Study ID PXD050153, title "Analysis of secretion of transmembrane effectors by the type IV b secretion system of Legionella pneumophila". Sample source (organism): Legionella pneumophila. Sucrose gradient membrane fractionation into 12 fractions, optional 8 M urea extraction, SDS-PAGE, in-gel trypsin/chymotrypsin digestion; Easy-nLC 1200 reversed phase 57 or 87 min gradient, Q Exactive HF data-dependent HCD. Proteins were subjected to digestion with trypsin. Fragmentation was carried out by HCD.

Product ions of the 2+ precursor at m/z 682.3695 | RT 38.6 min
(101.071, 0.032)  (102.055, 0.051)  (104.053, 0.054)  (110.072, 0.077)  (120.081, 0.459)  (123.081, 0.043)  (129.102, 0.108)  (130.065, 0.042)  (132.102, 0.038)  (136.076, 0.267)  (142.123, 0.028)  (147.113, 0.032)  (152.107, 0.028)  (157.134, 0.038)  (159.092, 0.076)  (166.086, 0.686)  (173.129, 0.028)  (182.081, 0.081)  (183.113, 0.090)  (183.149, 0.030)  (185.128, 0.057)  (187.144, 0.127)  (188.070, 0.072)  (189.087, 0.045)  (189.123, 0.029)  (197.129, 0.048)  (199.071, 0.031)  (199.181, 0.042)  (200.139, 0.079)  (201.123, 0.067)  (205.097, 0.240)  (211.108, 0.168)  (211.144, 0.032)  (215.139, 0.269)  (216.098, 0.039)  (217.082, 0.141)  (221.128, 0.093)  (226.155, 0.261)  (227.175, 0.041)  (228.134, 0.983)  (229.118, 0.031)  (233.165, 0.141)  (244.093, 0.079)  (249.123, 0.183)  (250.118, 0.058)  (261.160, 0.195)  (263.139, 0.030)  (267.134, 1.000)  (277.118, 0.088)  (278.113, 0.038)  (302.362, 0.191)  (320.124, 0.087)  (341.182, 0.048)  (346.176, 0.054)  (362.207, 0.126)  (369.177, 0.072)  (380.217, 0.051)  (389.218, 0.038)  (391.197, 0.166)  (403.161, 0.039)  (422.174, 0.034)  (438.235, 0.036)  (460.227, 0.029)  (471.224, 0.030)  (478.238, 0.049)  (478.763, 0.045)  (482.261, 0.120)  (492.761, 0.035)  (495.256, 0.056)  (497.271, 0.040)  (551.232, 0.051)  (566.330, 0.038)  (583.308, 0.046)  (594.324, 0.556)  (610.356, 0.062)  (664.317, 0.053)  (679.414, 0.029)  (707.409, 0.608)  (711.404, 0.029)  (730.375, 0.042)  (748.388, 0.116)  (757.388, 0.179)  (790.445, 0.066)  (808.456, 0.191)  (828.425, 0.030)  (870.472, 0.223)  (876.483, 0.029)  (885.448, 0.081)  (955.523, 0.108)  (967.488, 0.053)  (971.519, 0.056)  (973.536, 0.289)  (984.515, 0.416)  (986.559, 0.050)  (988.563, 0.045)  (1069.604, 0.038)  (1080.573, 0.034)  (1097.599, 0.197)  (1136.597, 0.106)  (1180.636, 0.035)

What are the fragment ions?
166.086 [y1+ +F], 267.134 [y2+ +T], 380.217 [y3+ +L], 748.388 [y7+], 876.483 [y8+ +K], 973.536 [y9+ +P], 1136.597 [y10+ +Y], 228.134 [b2+ +IN], 391.197 [b3+ +Y], 828.425 [b7+], 885.448 [b8+ +G], 984.515 [b9+ +V], 492.761 [b9++], 1097.599 [b10+ +L], 249.123 [y2-H2O+], 362.207 [y3-H2O+], 730.375 [y7-H2O+], 955.523 [y9-H2O+], 211.108 [b2-NH3+], 471.224 [b4-NH3+], 967.488 [b9-NH3+], 1080.573 [b10-NH3+], 1180.636 [b11-H2O+], 200.139 [a2+], 1069.604 [a10+], 187.144 [internal-LT-CO], 197.129 [internal-LT-H2O], 215.139 [internal-LT], 226.155 [internal-PK], 250.118 [internal-NY-CO], 278.113 [internal-NY], 341.182 [internal-KPD], 369.177 [internal-PDGV], 389.218 [internal-YPK], 438.235 [internal-PKPD], 482.261 [internal-PDGVL], 495.256 [internal-PKPDG], 583.308 [internal-PDGVLT], 594.324 [internal-PKPDGV], 120.081 [imm(F)], 136.076 [imm(Y)]

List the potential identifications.
  INYPKPDGVLTF | near certain

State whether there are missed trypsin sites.
No, none.